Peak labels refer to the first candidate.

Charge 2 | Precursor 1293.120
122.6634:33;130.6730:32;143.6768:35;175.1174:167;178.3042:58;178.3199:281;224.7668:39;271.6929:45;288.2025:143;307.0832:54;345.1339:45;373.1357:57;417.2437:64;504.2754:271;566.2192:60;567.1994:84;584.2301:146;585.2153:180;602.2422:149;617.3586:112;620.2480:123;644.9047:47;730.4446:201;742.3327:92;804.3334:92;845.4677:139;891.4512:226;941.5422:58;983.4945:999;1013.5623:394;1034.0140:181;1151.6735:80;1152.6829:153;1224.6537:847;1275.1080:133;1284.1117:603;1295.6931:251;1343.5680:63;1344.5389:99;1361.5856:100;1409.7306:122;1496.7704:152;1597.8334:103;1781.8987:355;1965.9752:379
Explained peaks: {"983.4945": "y19^2+", "1224.6537": "y11", "1284.1117": "p-H2O^2+", "1013.5623": "y9", "1965.9752": "y19", "1781.8987": "y17", "504.2754": "y4", "1295.6931": "y12", "891.4512": "y17^2+", "730.4446": "y6", "1034.0140": "y20^2+", "175.1174": "y1", "1496.7704": "y14", "602.2422": "b6-H2O", "288.2025": "y2", "845.4677": "y7", "620.2480": "b6", "1409.7306": "y13", "617.3586": "y5", "1361.5856": "b14", "1344.5389": "b14-NH3", "804.3334": "b8", "417.2437": "y3", "1343.5680": "b14-H2O"}
Candidate: QDSSTTPSPSTSNAPNPADLLSEIR [high, 99%]
Modifications: none | Bonds covered: 15 of 24 | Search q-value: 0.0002 | Precursor neutral mass: 2584.225 Da

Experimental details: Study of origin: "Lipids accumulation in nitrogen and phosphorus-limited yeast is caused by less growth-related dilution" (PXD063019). Organisms in this study: Yarrowia lipolytica and Rhodotorula toruloides. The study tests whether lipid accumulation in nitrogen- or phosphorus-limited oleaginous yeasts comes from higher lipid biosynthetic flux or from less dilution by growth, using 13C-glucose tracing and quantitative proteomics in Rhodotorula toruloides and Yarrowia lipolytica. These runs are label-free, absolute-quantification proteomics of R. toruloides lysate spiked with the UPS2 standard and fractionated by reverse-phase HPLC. Recorded for this sample: strain: IFO0880; material: cells; method: label-free data-dependent acquisition, Orbitrap Fusion Lumos. The proteins were cleaved with trypsin. Frag. method: HCD.